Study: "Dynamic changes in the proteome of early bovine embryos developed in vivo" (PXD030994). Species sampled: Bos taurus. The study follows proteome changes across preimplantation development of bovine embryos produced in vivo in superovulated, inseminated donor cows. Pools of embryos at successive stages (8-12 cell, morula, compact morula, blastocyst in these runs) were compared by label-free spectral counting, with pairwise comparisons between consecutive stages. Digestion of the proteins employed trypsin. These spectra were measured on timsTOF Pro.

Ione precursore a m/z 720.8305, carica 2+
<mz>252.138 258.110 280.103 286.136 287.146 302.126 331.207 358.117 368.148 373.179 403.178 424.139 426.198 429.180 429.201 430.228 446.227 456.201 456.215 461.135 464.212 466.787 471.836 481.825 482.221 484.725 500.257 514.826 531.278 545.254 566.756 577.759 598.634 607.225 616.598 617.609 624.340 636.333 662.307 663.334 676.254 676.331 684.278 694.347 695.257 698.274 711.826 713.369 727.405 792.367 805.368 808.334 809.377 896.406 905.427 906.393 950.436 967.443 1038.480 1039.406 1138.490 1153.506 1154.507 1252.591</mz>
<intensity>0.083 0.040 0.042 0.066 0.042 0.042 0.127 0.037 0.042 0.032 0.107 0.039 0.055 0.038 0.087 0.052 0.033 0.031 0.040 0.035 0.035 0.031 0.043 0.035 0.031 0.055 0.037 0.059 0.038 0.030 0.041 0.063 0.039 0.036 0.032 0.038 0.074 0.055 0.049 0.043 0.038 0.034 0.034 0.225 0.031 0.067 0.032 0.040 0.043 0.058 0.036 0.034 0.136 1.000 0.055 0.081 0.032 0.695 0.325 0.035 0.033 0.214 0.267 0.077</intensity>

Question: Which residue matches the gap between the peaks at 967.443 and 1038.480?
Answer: Taking the difference yields 71.037, in agreement with alanine (A), residue mass 71.037.

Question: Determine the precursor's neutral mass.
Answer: From (m/z − 1.00728) × 2 we get 1439.646 Da.

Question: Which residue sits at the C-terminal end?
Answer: Arginine (R)

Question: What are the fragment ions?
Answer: y3 +GVR 331.21, y6 +YAE 694.35, y7 +D 809.38, y8 +S 896.41, y9 +A 967.44, y10 +A 1038.48, y11 +D 1153.51, b4 403.18, b6 +AA 545.25, y6-H2O 676.33, parent-H2O²⁺ 711.83, y11+i 1154.51

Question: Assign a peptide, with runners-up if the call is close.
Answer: TSVDAASDYAEGVR
Probability: 99%